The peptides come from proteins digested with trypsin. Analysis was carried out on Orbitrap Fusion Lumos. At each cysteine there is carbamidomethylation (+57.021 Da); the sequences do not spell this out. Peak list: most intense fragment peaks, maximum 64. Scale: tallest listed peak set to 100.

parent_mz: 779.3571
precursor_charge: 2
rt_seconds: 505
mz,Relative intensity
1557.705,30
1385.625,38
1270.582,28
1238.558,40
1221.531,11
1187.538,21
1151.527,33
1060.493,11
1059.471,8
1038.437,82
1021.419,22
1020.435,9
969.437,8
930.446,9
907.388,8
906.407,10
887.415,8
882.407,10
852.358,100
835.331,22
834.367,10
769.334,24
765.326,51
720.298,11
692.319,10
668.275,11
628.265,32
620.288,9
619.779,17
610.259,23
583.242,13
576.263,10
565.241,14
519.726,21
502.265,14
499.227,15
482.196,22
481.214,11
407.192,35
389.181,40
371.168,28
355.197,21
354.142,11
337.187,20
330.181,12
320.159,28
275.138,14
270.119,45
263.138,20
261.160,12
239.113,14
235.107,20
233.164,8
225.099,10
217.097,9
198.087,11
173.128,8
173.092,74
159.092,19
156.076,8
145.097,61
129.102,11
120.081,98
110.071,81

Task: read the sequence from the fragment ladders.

The uncharged mass of the precursor at m/z 779.3571 (2+) is 1556.700 Da.

From a start of water plus a proton (19.018), the y ions read from the C-terminal end:
y2 270.119: +251.101 = a mass that would fit H + N
y3 371.168: +101.049 = T
y4 499.227: +128.059 = Q
y5 628.265: +129.038 = E
y6 765.326: +137.061 = H
y7 852.358: +87.032 = S
y8 1038.437: +186.079 = W
y9 1151.527: +113.090 = L/I
y10 1238.558: +87.031 = S
y11 1385.625: +147.067 = F
Step from the last y ion to MH+: 172.08 = a mass that would fit A + T

In the b series, reading runs from the N-terminus and begins at a proton (1.007):
b2 173.092: +172.085 = a mass that would fit A + T
b3 320.159: +147.067 = F
b4 407.192: +87.033 = S
b 930.446: +523.254 = an unread stretch
b 1059.471: +129.025 = E
b 1187.538: +128.067 = Q
Final b -> MH+ less water: 352.16 = an unread stretch

These singly charged ions give only part of the sequence: [172.085 Da]FSLWSHEQT[251.101 Da]. L is written for L/I.

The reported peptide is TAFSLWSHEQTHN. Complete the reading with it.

172.085 = TA (calculated 172.085)
251.101 = HN (calculated 251.102)
Total: 1556.701 Da calculated, 1556.700 Da from the precursor.

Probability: 0.99
Matched peaks:
852.358  y7
120.081  F immonium
1038.437  y8
110.071  H immonium
173.092  b2
145.097  a2
765.326  y6
270.119  y2
389.181  b4-H2O
1238.558  y10
1385.625  y11
407.192  b4
1151.527  y9
628.265  y5
1557.705  prec
1270.582  b11-H2O
320.159  b3
371.168  y3
610.259  y5-H2O
835.331  y7-NH3
1021.419  y8-NH3
482.196  y4-NH3
1187.538  b10
519.726  y8(2+)
235.107  int FS
159.092  W immonium
619.779  y10(2+)
499.227  y4
239.113  int TH
502.265  b5-H2O
1221.531  y10-NH3
481.214  y4-H2O
354.142  y3-NH3
225.099  int SH
576.263  y9(2+)
930.446  b8
217.097  int FS-H2O
1020.435  y8-H2O
1059.471  b9